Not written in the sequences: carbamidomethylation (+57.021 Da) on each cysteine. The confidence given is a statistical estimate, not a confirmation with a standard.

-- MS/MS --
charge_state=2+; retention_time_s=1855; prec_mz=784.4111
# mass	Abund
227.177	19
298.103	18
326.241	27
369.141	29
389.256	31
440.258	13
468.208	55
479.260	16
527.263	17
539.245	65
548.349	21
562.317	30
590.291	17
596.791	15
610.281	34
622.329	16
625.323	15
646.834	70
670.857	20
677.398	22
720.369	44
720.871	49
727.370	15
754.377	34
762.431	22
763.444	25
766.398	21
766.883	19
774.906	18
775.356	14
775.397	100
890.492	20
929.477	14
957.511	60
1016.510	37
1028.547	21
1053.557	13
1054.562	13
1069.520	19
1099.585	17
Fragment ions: 548.349 -> y4, 677.398 -> y5, 929.477 -> y7, 1016.510 -> y8, 590.291 -> y9^2, 646.834 -> y10^2, 720.369 -> y11^2, 389.256 -> b3, 754.377 -> b6, 622.329 -> b5-NH3, 775.397 -> prec-H2O^2, 527.263 -> HEIF internal, 720.871 -> y11^2 M+1
Candidate: KFLYSDHEIFLR (confidence 99%)
Mods: none; Chemical formula: C75H110N18O19; Monoisotopic mass: 1566.8195 Da
Further peaks fit a co-eluting peptide: IIVSTYQSITGTGVK, 2+, precursor 783.94. Ions: 227.177 -> b2, 326.241 -> b3, 562.317 -> y6, 762.431 -> y8, 890.492 -> y9, 1053.557 -> y10

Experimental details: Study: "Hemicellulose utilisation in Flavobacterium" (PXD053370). Species: Flavobacterium sp. F52. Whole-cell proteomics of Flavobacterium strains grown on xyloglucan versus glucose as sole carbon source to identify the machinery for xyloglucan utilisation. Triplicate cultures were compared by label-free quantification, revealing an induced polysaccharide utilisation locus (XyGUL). Experimental condition: material: whole cells; medium: minimal A medium with glucose. Proteolysis: trypsin. These spectra were measured on Orbitrap Fusion.